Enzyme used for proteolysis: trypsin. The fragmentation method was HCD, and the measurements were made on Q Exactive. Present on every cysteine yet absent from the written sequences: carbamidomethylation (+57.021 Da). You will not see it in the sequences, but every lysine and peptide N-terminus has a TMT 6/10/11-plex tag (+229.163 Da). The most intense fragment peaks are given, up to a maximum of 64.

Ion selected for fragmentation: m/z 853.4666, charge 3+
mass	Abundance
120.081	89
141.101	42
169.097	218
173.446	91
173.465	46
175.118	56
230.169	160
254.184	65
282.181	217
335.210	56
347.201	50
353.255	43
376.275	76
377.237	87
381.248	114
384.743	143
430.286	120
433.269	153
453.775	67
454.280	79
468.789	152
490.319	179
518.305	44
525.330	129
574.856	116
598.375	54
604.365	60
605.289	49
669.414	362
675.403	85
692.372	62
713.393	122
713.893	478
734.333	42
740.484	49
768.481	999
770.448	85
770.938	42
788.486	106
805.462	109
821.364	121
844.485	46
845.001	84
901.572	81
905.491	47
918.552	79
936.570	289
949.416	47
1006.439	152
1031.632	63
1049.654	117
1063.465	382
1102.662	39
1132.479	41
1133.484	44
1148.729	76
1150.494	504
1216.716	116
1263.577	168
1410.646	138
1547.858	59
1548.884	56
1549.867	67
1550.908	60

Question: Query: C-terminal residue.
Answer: R, arginine.

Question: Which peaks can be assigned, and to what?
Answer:
ion	m/z
y1 +R	175.12
y3 +AT	347.20
y5 +EE	605.29
y6 +E	734.33
y7 +S	821.36
y8 +Q	949.42
y9 +G	1006.44
y10 +G	1063.47
y11 +S	1150.49
y12 +L	1263.58
y13 +F	1410.65
b2 +TV	430.29
b4 +PA	598.38
b5 +A	669.41
b6 +V	768.48
b8 +PA	936.57
b9 +I	1049.65
b10 +V	1148.73
y11-H2O	1132.48
b8-H2O	918.55
a6	740.48
int. PA-CO	141.10
int. PA	169.10
int. PAI	282.18
int. VPAI	381.25
immonium F	120.08
whole tag	230.17
y11-H2O isotope	1133.48

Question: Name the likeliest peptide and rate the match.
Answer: TVPAAVPAIVFLSGGQSEEEATR (very likely, 90%)

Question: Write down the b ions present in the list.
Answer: b2, b4, b5, b6, b8, b9 and b10.

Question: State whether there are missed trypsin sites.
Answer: No, none.

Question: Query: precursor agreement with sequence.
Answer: The calculated m/z is 853.4603, so the error is +7.4 ppm.

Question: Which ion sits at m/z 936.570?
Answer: The peak at m/z 936.570 is assigned to b8, which represents the first 8 residues (TVPAAVPA), charge 1+.